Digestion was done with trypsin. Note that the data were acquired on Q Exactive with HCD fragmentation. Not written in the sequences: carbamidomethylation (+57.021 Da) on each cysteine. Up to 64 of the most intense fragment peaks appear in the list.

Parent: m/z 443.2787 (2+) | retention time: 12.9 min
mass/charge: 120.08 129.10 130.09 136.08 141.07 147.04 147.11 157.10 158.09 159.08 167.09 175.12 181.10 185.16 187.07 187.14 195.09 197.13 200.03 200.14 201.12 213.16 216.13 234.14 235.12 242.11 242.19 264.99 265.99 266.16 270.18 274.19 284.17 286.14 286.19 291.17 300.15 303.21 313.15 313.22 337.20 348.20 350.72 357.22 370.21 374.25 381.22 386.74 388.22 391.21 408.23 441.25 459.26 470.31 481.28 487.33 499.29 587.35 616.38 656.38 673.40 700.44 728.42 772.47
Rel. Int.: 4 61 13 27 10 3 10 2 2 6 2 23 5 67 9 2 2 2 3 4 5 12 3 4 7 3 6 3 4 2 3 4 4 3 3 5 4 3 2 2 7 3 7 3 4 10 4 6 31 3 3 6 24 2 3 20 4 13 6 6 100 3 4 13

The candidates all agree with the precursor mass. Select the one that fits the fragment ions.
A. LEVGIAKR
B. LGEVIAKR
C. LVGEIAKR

Choice C, LVGEIAKR. Ion types: b and y; matched: 6 for A, 7 for B and 11 for C.

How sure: high, 99%
What each peak is:
129.10: int. VG-28
157.10: int. VG
158.09: y(1)-17
159.08: int. GE-28
175.12: y(1)
185.16: a(2)
187.07: int. GE
200.14: int. AK
213.16: b(2)
242.19: a(3)
270.18: b(3)
286.14: int. VGE
286.19: y(2)-17
300.15: int. GEI
303.21: y(2)
313.22: int. IAK
337.20: y(6)^2+
357.22: y(3)-17
374.25: y(3)
386.74: y(7)^2+
470.31: y(4)-17
487.33: y(4)
616.38: y(5)
656.38: y(6)-17
673.40: y(6)
772.47: y(7)